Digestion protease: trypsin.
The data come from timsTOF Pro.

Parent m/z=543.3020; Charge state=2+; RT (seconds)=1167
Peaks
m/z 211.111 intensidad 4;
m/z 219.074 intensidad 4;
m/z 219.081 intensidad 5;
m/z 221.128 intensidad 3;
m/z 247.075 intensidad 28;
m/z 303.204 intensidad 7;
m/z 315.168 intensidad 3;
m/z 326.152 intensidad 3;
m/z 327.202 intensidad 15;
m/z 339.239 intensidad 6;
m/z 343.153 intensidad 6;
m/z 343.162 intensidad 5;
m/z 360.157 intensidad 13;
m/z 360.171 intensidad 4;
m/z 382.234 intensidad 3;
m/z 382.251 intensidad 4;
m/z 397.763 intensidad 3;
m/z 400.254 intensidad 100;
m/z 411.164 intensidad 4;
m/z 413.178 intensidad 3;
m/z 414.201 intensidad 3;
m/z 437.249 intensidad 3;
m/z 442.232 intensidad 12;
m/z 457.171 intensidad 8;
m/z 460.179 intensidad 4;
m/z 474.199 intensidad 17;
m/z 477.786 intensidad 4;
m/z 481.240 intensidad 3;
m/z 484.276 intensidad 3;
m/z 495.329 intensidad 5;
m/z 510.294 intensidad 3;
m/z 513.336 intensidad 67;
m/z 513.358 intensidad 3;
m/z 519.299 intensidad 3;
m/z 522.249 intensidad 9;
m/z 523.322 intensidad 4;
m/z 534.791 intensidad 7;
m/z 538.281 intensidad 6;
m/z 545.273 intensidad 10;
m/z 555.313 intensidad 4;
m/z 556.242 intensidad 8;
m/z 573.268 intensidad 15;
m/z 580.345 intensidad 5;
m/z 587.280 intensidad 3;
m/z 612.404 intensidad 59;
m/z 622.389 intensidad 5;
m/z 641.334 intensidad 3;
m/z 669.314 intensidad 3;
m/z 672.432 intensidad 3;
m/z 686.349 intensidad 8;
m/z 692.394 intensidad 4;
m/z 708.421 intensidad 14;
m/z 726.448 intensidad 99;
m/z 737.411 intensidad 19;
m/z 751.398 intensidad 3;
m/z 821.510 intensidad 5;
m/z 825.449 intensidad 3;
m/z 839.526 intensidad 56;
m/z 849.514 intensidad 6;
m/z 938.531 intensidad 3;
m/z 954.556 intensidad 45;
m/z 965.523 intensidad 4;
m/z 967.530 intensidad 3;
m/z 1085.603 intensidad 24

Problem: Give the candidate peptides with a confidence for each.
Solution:
#1 MDLNVLPGVK, 0.99

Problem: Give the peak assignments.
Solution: y4 at 400.254; y7 at 726.448; y5 at 513.336; y6 at 612.404; y8 at 839.526; y9 at 954.556; b2 at 247.075; prec at 1085.603; b4 at 474.199; b5 at 573.268; internal-LNV at 327.202; b3 at 360.157; a5 at 545.273; b5-NH3 at 556.242; b4-NH3 at 457.171; b6 at 686.349; y3 at 303.204; prec-NH3^2 at 534.791; a2 at 219.081; internal-DLN at 343.162; y9^2 at 477.786

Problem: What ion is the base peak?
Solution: m/z: 400.254 | Ion: y4 | Description: the last 4 residues (PGVK), charge 1+